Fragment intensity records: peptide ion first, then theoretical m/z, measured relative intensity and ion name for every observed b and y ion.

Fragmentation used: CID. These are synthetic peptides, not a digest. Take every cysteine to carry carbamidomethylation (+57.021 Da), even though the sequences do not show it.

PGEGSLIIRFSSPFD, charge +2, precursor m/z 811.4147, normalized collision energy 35
pic 284.124 / 1290 b3
pic 341.146 / 1613 b4
pic 378.166 / 4839 y3
pic 428.178 / 968 b5
pic 462.269 / 323 b9^2
pic 465.198 / 2903 y4
pic 484.745 / 1290 y8^2
pic 541.262 / 1613 b6
pic 552.230 / 645 y5
pic 579.319 / 1613 b11^2
pic 622.835 / 1290 b12^2
pic 641.346 / 1290 y11^2
pic 654.346 / 3872 b7
pic 669.856 / 1613 y12^2
pic 671.362 / 1290 b13^2
pic 699.298 / 1936 y6
pic 734.378 / 2258 y13^2
pic 744.896 / 8389 b14^2
pic 762.888 / 3547 y14^2
pic 767.430 / 10000 b8
pic 855.400 / 6128 y7
pic 923.531 / 3872 b9
pic 968.484 / 7095 y8
pic 1070.599 / 2903 b10
pic 1081.568 / 4839 y9
pic 1157.631 / 5161 b11
pic 1194.652 / 1936 y10
pic 1244.663 / 9355 b12
pic 1281.684 / 968 y11
pic 1338.705 / 1613 y12
pic 1467.748 / 645 y13
pic 1524.769 / 645 y14

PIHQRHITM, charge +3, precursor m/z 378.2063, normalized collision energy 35
pic 150.058 / 2673 y1
pic 211.144 / 465 b2
pic 251.106 / 2094 y2
pic 329.179 / 233 y5^2
pic 348.203 / 698 b3
pic 364.190 / 465 y3
pic 385.214 / 2094 b6^2
pic 393.208 / 465 y6^2
pic 441.756 / 3953 b7^2
pic 461.737 / 3838 y7^2
pic 492.280 / 10000 b8^2
pic 501.249 / 2094 y4
pic 518.279 / 1744 y8^2
pic 769.422 / 349 b6

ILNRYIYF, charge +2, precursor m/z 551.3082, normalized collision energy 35
pic 166.086 / 1100 y1
pic 227.175 / 400 b2
pic 249.163 / 200 b4^2
pic 329.150 / 7300 y2
pic 330.695 / 900 b5^2
pic 387.237 / 200 b6^2
pic 438.224 / 200 y6^2
pic 442.234 / 200 y3
pic 468.769 / 2300 b7^2
pic 494.766 / 200 y7^2
pic 497.319 / 400 b4
pic 605.297 / 200 y4
pic 660.383 / 1000 b5
pic 761.398 / 100 y5
pic 773.467 / 10000 b6
pic 875.441 / 2000 y6
pic 936.530 / 4900 b7
pic 988.525 / 100 y7

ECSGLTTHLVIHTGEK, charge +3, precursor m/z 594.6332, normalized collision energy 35
pic 276.155 / 109 y2
pic 286.145 / 217 y5^2
pic 290.081 / 326 b2
pic 333.177 / 109 y3
pic 342.687 / 435 y6^2
pic 377.113 / 217 b3
pic 392.222 / 217 y7^2
pic 434.225 / 544 y4
pic 448.764 / 326 y8^2
pic 500.232 / 217 b9^2
pic 517.293 / 761 y9^2
pic 549.766 / 217 b10^2
pic 567.817 / 1414 y10^2
pic 571.283 / 978 y5
pic 618.341 / 10000 y11^2
pic 674.883 / 870 y12^2
pic 684.367 / 1957 y6
pic 703.394 / 3262 y13^2
pic 746.910 / 7280 y14^2
pic 783.436 / 435 y7
pic 818.393 / 544 b15^2
pic 826.925 / 217 y15^2
pic 896.520 / 217 y8